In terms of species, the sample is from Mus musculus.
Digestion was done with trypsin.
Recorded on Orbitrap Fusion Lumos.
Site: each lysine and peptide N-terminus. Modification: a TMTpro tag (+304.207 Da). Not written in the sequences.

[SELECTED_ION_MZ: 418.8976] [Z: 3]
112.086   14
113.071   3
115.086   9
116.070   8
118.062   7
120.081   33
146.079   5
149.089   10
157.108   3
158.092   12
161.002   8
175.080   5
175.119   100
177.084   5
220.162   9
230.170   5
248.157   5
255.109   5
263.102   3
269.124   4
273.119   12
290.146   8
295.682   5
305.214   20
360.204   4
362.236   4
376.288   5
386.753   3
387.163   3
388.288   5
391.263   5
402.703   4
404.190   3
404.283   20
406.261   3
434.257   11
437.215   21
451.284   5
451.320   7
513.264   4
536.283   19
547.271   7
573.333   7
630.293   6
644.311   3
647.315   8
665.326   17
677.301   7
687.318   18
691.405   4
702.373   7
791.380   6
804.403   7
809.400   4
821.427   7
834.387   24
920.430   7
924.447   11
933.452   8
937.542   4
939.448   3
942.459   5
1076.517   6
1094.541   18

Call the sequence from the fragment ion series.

At charge 3+, a precursor m/z of 418.8976 gives a neutral mass of 1253.671 Da.

y ions read from the C-terminal end; the starting point is water plus a proton (19.018):
y1 175.119: +156.101 = R
y2 290.146: +115.027 = D
y3 437.215: +147.069 = F
y4 536.283: +99.068 = V
y5 665.326: +129.043 = E
y6 821.427: +156.101 = R
Gap from the last y ion to MH+: 433.25 = E with the terminal +304.21

The peptide that matches is EREVFDR, with a calculated mass of 1253.669 Da.

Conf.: 99%
Interpreted peaks: y1 (175.119), imm. F (120.081), y3 (437.215), whole tag (305.214), y4 (536.283), y5 (665.326), imm. R-NH3 (112.086), y1-NH3 (158.092), y2-NH3 (273.119), b1 (434.257), y2 (290.146), y5-H2O (647.315), b2-NH3 (573.333), y6-NH3 (804.403), y6 (821.427), b3-NH3 (702.373), b2(2+) (295.682), a3 (691.405), y6-NH3(2+) (402.703), b3(2+) (360.204), a1 (406.261), y1-H2O (157.108), internal FD (263.102)